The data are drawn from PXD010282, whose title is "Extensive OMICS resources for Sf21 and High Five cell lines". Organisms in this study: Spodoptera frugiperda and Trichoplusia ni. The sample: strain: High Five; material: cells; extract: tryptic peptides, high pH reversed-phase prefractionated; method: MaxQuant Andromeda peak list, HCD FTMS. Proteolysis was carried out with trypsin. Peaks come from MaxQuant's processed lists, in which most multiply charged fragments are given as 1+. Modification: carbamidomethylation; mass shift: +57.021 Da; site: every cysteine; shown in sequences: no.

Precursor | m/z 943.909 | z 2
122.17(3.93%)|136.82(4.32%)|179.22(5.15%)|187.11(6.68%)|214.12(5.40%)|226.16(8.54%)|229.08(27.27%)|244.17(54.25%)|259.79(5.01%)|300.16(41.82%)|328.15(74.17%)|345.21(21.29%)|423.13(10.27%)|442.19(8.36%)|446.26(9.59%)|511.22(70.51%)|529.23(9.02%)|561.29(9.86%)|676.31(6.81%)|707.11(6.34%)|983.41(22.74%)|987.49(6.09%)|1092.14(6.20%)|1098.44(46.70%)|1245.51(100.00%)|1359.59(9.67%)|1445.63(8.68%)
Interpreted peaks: [(214.12, "VN internal"), (226.16, "y_2-H2O"), (229.08, "b_2"), (244.17, "y_2"), (300.16, "a_3"), (328.15, "b_3"), (345.21, "y_3"), (423.13, "FDC internal"), (442.19, "b_4"), (446.26, "y_4"), (511.22, "b_5-H2O"), (529.23, "b_5"), (561.29, "y_5"), (676.31, "y_6"), (983.41, "y_8"), (1098.44, "y_9"), (1245.51, "y_10"), (1445.63, "y_12")]
Leading candidate: [+42.0106]-ADVNSLFDCFDDTTPK - 0.99
Calculated mass: 1885.8040 Da; Intensity explained: 91%; Cleavages seen: 12 of 15; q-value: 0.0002; Protein match: RNA helicase (LOC113502214, A0A7E5WGD4); Protein positions: 2-17; Residues whose order the peaks leave open: A1-D2, C9-F10, P15-K16